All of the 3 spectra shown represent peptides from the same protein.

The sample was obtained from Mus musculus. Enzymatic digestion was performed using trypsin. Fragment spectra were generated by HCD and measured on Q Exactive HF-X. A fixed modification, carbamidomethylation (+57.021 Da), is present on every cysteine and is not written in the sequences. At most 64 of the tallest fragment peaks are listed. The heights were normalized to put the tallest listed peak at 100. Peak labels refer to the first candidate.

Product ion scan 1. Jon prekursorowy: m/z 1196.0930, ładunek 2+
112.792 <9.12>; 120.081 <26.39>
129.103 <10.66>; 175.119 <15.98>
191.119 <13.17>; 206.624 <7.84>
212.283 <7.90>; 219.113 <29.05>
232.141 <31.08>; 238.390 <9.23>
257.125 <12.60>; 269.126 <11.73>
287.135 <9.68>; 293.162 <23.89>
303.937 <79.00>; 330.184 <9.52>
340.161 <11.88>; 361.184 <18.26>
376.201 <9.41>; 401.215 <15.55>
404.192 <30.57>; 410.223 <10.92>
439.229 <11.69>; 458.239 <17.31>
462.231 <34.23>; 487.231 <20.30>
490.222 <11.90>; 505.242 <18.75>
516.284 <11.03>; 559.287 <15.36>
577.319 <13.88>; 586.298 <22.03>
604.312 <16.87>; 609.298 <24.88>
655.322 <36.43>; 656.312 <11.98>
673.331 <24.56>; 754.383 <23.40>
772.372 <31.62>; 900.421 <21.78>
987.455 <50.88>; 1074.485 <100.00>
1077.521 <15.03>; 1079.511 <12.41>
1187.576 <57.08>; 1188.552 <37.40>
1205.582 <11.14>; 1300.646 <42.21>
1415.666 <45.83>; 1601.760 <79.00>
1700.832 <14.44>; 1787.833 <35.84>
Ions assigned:
1074.49 → y9
1601.76 → y13
1187.58 → y10
987.46 → y8
1415.67 → y12
1300.65 → y11
462.23 → y4
772.37 → y6
232.14 → y2
404.19 → b4
219.11 → b2
120.08 → imm F
609.30 → y5
673.33 → b7-H2O
586.30 → b6-H2O
900.42 → y7
487.23 → b5-H2O
505.24 → b5
361.18 → y3
604.31 → b6
175.12 → y1
1700.83 → y14
191.12 → a2
257.13 → internal AGQ
269.13 → internal GQT-H2O
287.14 → internal GQT
376.20 → a4
Possible peptides: {"FAGQTVSVWDLLSSQYFTEGR": "highly likely, 90%"}

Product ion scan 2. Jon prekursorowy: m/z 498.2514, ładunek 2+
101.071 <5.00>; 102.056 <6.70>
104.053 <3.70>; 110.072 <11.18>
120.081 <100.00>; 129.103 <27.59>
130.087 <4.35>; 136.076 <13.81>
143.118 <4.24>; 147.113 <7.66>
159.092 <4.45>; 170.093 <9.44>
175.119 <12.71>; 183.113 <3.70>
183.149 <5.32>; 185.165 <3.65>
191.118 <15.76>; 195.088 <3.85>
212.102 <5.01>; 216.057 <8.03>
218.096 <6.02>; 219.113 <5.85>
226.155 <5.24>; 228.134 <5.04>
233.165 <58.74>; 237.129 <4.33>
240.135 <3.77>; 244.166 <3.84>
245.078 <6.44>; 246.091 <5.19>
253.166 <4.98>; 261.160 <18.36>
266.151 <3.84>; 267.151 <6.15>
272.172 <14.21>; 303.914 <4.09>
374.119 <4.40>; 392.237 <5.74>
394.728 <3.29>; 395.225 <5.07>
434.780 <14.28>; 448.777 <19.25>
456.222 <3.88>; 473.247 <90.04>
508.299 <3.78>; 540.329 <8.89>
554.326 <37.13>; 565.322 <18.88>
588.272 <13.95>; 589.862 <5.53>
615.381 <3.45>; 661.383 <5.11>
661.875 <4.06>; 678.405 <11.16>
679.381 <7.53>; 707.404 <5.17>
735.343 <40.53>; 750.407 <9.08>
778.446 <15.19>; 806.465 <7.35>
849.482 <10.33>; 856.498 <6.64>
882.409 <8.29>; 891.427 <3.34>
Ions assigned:
120.08 → imm F
473.25 → y4
233.17 → a2
735.34 → y6
261.16 → b2
588.27 → y5
175.12 → y1
882.41 → y7
212.10 → internal PN
237.13 → y4²⁺
456.22 → y4-NH3
Possible peptides: {"LFFDPNSR": "almost certain, 99%"}

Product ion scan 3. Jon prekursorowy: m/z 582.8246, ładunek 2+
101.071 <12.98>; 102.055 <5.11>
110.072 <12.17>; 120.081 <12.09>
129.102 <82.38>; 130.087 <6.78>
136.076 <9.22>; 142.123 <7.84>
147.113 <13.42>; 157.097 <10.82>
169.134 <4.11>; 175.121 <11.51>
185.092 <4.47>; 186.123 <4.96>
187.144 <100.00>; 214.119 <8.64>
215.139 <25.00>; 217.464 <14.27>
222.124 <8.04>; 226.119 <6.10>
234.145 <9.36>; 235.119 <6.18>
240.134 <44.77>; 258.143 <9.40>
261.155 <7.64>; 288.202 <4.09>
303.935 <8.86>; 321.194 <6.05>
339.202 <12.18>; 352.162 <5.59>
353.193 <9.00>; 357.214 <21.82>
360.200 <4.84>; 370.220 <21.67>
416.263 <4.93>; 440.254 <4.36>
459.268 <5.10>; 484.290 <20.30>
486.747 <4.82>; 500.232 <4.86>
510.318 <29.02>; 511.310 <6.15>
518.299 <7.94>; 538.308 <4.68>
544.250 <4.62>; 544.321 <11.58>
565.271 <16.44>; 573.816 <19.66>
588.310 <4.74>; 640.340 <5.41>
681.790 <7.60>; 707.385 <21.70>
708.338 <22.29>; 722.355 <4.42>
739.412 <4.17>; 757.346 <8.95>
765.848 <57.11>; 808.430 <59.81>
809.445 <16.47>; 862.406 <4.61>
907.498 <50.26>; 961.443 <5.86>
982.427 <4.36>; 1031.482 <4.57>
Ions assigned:
808.43 → y6
907.50 → y7
240.13 → b2-H2O
357.21 → b3
707.39 → y5
573.82 → parent-H2O²⁺
101.07 → imm Q
339.20 → b3-H2O
544.32 → y4
175.12 → y1
258.14 → b2
136.08 → imm Y
518.30 → y8²⁺
102.06 → a1
416.26 → y3
440.25 → b4-H2O
288.20 → y2
Possible peptides: {"EKVTYQQLR": "almost certain, 99%"}

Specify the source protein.
Epiplakin (Eppk1, Q8R0W0).